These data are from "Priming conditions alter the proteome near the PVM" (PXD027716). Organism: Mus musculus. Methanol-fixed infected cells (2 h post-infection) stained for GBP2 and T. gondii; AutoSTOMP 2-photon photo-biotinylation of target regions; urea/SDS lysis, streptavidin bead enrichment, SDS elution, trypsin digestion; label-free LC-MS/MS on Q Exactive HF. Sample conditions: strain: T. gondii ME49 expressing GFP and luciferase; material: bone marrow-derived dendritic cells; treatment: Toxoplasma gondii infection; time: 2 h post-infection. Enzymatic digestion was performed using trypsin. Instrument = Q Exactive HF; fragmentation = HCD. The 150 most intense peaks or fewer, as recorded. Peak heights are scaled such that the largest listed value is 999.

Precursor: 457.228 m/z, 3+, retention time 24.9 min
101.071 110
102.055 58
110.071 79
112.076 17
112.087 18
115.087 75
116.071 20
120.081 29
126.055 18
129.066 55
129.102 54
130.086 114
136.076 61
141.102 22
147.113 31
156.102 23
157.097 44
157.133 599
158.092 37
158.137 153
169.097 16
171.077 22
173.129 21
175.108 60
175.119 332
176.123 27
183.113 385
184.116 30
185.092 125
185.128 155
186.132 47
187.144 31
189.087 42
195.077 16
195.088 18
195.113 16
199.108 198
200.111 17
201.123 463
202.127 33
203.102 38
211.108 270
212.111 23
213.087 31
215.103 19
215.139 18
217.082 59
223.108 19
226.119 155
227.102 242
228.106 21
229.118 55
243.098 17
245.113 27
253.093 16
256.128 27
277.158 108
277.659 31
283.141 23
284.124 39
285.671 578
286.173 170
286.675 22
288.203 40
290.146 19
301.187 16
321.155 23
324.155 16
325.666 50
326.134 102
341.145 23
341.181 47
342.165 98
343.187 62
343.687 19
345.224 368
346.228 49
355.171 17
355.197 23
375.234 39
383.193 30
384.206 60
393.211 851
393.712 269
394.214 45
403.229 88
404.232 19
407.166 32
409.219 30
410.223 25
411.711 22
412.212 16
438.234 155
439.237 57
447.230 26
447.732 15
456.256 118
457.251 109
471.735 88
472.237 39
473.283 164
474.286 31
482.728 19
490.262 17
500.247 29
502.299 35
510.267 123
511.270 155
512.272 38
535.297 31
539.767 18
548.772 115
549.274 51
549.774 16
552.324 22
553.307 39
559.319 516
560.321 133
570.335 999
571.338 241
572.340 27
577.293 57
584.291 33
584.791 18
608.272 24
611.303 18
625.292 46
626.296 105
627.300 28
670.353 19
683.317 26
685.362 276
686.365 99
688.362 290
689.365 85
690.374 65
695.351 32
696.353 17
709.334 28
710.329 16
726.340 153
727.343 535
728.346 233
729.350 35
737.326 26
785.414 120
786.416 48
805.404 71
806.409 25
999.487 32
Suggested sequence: TTAPGHDLSDTVR
Estimated probability: 90%
Intensity explained: 11%
Cleavages seen: 9 of 12
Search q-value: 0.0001
Source protein: Leucine-rich repeat and calponin homology domain-containing protein 1 (Lrch1, P62046)
Position in protein: 79-91
Precursor neutral mass: 1368.662 Da
Stretches of unproven order: D7-L8, T11-V12
Peaks accounted for: 110.071 (H immonium), 112.087 (R-NH3 immonium), 158.092 (y1-NH3), 175.108 (a2), 175.119 (y1), 176.123 (y1 iso1), 185.092 (b2-H2O), 203.102 (b2), 256.128 (b3-H2O), 283.141 (b6++), 375.234 (y3), 471.735 (y8++), 472.237 (y8++ iso1), 490.262 (y4), 500.247 (y9++), 539.767 (y10-H2O++), 548.772 (y10++), 549.274 (y10++ iso1), 549.774 (y10++ iso2), 577.293 (y5), 584.291 (y11++), 584.791 (y11++ iso1), 626.296 (y12-NH3++), 805.404 (y7), 806.409 (y7 iso1), 999.487 (y9)
Another precursor seems to contribute: GAPEGVIDR, charge 2, m/z 457.24; its peaks: 129.066 (b2), 226.119 (b3), 290.146 (y2), 403.229 (y3), 502.299 (y4), 559.319 (y5), 688.362 (y6), 785.414 (y7)